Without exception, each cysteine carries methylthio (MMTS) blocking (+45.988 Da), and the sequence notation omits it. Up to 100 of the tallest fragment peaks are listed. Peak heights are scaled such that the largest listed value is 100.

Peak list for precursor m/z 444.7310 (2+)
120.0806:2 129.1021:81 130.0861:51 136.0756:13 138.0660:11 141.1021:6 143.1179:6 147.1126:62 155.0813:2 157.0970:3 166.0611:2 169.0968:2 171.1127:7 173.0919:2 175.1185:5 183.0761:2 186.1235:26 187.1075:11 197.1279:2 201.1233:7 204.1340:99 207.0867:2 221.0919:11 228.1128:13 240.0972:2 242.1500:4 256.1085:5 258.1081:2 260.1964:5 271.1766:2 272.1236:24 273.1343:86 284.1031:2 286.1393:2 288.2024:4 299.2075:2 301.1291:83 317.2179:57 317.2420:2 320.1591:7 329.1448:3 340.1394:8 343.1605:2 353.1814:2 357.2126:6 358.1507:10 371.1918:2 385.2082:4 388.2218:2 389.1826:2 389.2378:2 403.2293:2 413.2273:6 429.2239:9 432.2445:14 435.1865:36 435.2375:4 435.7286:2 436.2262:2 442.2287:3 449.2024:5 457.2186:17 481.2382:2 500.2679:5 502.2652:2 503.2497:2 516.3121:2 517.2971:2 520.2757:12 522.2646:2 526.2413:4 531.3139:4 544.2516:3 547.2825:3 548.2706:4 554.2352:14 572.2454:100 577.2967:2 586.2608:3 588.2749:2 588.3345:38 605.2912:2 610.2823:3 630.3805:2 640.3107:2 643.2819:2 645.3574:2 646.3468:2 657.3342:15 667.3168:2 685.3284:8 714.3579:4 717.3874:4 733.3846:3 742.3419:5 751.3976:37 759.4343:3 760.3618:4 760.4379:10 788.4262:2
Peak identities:
| m/z | ion |
|---|---|
| 129.1021 | y1-H2O |
| 130.0861 | y1-NH3 |
| 136.0756 | Y immonium |
| 143.1179 | int IG-CO |
| 147.1126 | y1 |
| 157.0970 | int GV |
| 171.1127 | int IG |
| 186.1235 | y2-H2O |
| 187.1075 | y2-NH3 |
| 204.1340 | y2 |
| 221.0919 | int YG |
| 272.1236 | int GVD |
| 273.1343 | a2 |
| 286.1393 | int DIG |
| 299.2075 | y3-H2O |
| 301.1291 | b2 |
| 317.2179 | y3 |
| 320.1591 | int YGV |
| 340.1394 | b3-H2O |
| 358.1507 | b3 |
| 385.2082 | int GVDI |
| 429.2239 | a4 |
| 432.2445 | y4 |
| 435.1865 | int YGVD |
| 435.7286 | prec-H2O^2+ |
| 457.2186 | b4 |
| 531.3139 | y5 |
| 544.2516 | a5 |
| 554.2352 | b5-H2O |
| 572.2454 | b5 |
| 588.3345 | y6 |
| 657.3342 | a6 |
| 667.3168 | b6-H2O |
| 685.3284 | b6 |
| 733.3846 | y7-H2O |
| 751.3976 | y7 |
Sequences that fit:
1) HYGVDIGK: high
Mods: none | Chemical formula: C40H61N11O12 | Theoretical neutral mass: 887.4501 Da | Explained intensity: 81% | Bonds covered: 7 of 7 | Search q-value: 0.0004 | From protein: 40S ribosomal protein S8 (AXG93_4343s1180, A0A176VVF4) | Residues: 117-124 | Observed mass: 887.447 Da | Peptide ends: one end was not made by the enzyme | Residues the ladder does not order: none

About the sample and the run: The biological material was derived from Marchantia polymorpha. Peptides were generated by digestion with trypsin. The fragmentation method was HCD, and the measurements were made on Orbitrap Exploris 480.